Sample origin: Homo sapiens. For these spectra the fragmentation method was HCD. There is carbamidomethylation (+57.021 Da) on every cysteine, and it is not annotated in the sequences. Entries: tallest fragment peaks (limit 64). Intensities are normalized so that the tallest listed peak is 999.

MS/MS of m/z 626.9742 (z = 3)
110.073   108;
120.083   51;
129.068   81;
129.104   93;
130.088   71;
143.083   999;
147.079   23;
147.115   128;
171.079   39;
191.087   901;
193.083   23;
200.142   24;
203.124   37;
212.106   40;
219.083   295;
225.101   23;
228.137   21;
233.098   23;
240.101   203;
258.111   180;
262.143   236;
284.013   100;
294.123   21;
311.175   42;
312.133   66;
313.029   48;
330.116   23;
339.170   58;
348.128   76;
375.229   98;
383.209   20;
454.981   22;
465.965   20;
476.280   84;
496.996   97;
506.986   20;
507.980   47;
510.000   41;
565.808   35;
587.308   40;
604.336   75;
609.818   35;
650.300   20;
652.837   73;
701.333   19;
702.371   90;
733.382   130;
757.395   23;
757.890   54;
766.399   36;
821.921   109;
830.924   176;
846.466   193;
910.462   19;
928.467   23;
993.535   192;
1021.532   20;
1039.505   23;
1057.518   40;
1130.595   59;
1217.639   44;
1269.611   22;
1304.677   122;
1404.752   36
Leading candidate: SMEQVSSHFLEQTLDK (confidence 99%)
Molecular formula: C80H127N21O29S; Calculated mass: 1877.8829 Da; Precursor error: +9.5 ppm; Explained intensity: 67%; Cleavages seen: 14 of 15; Protein's organism: Homo sapiens; Neutral mass: 1877.901 Da; Residues the ladder does not order: S1-M2
Fragment matches:
110.073   108 <imm H>;
120.083   51 <imm F>;
129.068   81 <none>;
129.104   93 <y1-H2O+>;
130.088   71 <y1-NH3+>;
143.083   999 <none>;
147.079   23 <none>;
147.115   128 <y1+>;
171.079   39 <none>;
191.087   901 <a2+>;
193.083   23 <none>;
200.142   24 <QV-CO internal>;
203.124   37 <none>;
212.106   40 <none>;
219.083   295 <b2+>;
225.101   23 <SH internal>;
228.137   21 <QV internal>;
233.098   23 <none>;
240.101   203 <EQ-H2O internal>;
258.111   180 <EQ internal>;
262.143   236 <y2+>;
284.013   100 <none>;
294.123   21 <SSH-H2O internal>;
311.175   42 <none>;
312.133   66 <SSH internal>;
313.029   48 <none>;
330.116   23 <b3-H2O+>;
339.170   58 <none>;
348.128   76 <b3+>;
375.229   98 <y3+>;
383.209   20 <none>;
454.981   22 <none>;
465.965   20 <none>;
476.280   84 <y4+>;
496.996   97 <none>;
506.986   20 <none>;
507.980   47 <none>;
510.000   41 <none>;
565.808   35 <y9++>;
587.308   40 <y5-NH3+>;
604.336   75 <y5+>;
609.818   35 <none>;
650.300   20 <none>;
652.837   73 <y11++>;
701.333   19 <none>;
702.371   90 <y12++>;
733.382   130 <y6+>;
757.395   23 <y13-H2O++>;
757.890   54 <y13-NH3++>;
766.399   36 <y13++>;
821.921   109 <y14-H2O++>;
830.924   176 <y14++>;
846.466   193 <y7+>;
910.462   19 <none>;
928.467   23 <none>;
993.535   192 <y8+>;
1021.532   20 <none>;
1039.505   23 <none>;
1057.518   40 <none>;
1130.595   59 <y9+>;
1217.639   44 <y10+>;
1269.611   22 <none>;
1304.677   122 <y11+>;
1404.752   36 <none>